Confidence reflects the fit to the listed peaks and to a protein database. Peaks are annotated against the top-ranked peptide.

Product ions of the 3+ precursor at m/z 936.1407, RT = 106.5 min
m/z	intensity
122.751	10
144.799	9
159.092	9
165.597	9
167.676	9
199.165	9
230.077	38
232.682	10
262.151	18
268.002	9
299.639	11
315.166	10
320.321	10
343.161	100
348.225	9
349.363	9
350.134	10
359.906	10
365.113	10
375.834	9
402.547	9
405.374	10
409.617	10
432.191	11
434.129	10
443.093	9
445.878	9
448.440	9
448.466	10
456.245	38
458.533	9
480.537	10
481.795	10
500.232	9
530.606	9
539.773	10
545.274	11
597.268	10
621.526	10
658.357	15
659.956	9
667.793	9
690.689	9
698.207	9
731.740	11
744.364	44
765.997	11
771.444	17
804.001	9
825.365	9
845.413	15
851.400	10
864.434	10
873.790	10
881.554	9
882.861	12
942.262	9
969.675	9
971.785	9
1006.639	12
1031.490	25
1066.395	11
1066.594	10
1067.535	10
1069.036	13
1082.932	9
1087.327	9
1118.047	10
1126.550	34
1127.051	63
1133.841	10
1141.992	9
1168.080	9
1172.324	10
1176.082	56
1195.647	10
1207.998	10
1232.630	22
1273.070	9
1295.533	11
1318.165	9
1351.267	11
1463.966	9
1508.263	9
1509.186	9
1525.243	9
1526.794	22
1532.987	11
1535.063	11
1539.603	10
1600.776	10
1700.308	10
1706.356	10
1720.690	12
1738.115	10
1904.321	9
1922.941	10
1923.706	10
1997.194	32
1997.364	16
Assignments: y2 at 262.151, y7 at 744.364, y8 at 845.413, y9 at 1031.490, y14 at 1526.794, y20 2+ at 1069.036, y21 2+ at 1126.550, y22 2+ at 1176.082, y23 2+ at 1232.630, b2 at 230.077, b3 at 343.161, b4 at 456.245, y21-NH3 2+ at 1118.047, a3 at 315.166, imm(W) at 159.092, y21 2+ 13C at 1127.051
Likeliest peptide: NDLLVDTDSVAHPATLIWTPQAADSR
Posterior probability: 90%
Formula: C122H192N34O42; Source protein: Folate gamma-glutamyl hydrolase (CHLRE_07g315050v5, A0A2K3DIM0); Position in protein: 139-164; Residues whose order the peaks leave open: N1-D2, T7-H12, P13-I17, P20-D24, S25-R26

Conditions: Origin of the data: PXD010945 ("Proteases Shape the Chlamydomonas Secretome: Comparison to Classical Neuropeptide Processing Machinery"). The sample derives from Chlamydomonas reinhardtii. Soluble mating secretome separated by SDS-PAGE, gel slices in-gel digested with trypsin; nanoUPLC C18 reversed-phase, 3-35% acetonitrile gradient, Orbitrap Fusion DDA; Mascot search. Sample conditions: material: soluble secretome of mating gametes; extract: SDS-PAGE gel slice, tryptic digest. The proteins underwent trypsin digestion. Note that the instrument was Orbitrap Fusion.